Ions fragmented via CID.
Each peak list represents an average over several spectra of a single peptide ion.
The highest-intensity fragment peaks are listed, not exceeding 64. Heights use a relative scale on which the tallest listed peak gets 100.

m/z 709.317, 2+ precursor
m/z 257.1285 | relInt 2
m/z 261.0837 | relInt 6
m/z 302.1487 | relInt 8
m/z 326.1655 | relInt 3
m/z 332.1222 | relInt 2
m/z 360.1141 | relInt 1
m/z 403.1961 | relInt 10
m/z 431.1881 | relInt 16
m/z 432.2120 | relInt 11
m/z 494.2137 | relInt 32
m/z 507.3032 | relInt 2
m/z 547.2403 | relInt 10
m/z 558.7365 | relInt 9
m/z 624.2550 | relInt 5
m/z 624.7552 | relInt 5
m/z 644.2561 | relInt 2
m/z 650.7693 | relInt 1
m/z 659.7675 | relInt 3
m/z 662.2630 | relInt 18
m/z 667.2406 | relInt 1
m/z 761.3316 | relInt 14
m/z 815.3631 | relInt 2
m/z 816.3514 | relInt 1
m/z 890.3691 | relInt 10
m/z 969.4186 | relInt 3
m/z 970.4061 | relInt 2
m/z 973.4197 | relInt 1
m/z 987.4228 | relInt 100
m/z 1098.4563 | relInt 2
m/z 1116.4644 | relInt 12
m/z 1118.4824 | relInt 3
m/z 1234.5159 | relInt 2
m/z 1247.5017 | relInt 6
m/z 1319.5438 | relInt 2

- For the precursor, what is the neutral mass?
  It comes to 1416.619 Da, via (m/z − 1.00728) × 2.

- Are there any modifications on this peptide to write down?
  No, there is none to report.

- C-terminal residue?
  Arginine, written R.

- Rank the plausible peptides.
  VAMEPEVDDAGER
ID confidence: 99%

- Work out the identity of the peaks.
  261.0837: internal ME | 302.1487: b(3) | 326.1655: internal PEV | 332.1222: internal AME | 403.1961: a(4) | 431.1881: b(4) | 432.2120: y(4) | 494.2137: y(9)^2 | 547.2403: y(5) | 558.7365: y(10)^2 | 624.2550: y(11)^2 | 624.7552: y(11)^2 M+1 | 644.2561: y(6)-18 | 650.7693: y(12)-18^2 | 659.7675: y(12)^2 | 662.2630: y(6) | 761.3316: y(7) | 890.3691: y(8) | 969.4186: y(9)-18 | 970.4061: y(9)-17 | 987.4228: y(9) | 1098.4563: y(10)-18 | 1116.4644: y(10) | 1247.5017: y(11)

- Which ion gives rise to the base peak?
  Peak at m/z 987.4228, assigned y(9): the last 9 residues (PEVDDAGER), charge 1+.